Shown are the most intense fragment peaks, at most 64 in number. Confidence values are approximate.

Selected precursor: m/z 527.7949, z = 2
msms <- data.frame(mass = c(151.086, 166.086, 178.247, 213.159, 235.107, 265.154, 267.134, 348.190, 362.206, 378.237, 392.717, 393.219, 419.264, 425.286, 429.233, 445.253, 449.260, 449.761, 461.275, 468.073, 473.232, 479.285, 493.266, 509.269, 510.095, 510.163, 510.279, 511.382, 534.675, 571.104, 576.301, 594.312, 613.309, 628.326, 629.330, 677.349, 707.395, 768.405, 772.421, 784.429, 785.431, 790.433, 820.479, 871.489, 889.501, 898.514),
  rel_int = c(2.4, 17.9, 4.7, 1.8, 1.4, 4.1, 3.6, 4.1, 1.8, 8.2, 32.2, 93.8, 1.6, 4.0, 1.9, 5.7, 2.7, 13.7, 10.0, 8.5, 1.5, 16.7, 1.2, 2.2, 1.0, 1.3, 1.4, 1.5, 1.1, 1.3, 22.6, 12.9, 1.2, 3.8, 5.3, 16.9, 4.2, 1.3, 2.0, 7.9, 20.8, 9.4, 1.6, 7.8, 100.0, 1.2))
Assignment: AYILDTLVF (near certain)
Elemental formula: C52H79N9O14; Bonds covered: 7 of 8; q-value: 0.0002; Protein match: Transportin-1 (TNPO1, Q92973); Position in protein: 528-536; Organism: Homo sapiens; Observed mass: 1053.575 Da
Identified fragments: 889.501: b8, 576.301: b5, 166.086: y1, 677.349: b6, 479.285: y4, 594.312: y5, 461.275: b4, 790.433: b7, 378.237: y3, 871.489: b8-H2O, 707.395: y6, 265.154: y2, 348.190: b3, 772.421: b7-H2O, 429.233: internal-DTLV, 213.159: internal-LV, 820.479: y7, 235.107: b2

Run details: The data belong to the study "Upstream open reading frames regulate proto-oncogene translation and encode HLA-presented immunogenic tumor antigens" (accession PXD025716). The sample comes from Homo sapiens. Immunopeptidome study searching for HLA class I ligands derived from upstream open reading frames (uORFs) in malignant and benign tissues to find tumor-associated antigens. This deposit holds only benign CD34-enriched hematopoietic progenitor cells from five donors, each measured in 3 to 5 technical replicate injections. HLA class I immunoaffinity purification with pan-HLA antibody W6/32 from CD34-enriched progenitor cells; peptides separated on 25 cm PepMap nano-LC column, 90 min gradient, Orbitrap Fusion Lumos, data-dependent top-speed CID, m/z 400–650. The sample: material: CD34-enriched hematopoietic progenitor cells from mobilized blood; clinical group: benign (no hematological malignancy); extract: HLA class I peptides (W6/32 immunoaffinity); method: nano-LC-MS/MS, Orbitrap Fusion Lumos, CID, positive. Digestion enzyme: none used. Acquired with CID fragmentation.